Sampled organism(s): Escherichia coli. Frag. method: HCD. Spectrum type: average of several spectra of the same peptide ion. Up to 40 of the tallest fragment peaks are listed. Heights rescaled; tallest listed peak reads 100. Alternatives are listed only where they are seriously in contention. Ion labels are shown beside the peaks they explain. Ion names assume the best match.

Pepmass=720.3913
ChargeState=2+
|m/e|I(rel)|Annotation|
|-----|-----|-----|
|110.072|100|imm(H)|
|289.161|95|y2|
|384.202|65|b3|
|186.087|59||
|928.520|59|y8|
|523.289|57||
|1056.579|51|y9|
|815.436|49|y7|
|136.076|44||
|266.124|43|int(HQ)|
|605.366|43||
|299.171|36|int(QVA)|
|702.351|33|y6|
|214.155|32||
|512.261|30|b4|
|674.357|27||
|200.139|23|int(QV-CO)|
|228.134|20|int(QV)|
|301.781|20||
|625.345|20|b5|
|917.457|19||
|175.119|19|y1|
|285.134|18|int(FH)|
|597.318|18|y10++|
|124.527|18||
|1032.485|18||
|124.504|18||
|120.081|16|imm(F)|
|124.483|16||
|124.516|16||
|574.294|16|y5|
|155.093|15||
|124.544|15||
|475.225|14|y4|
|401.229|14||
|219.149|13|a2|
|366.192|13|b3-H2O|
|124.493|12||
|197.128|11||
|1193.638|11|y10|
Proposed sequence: VFHQLIQVADNR [confident]
Modifications: none | Chemical formula: C64H102N20O18 | Calculated monoisotopic mass: 1438.7681 Da | Cleavages seen: 9 of 11 | Source protein: Enterobactin synthase component F (entF, P11454) | Taxon: Escherichia coli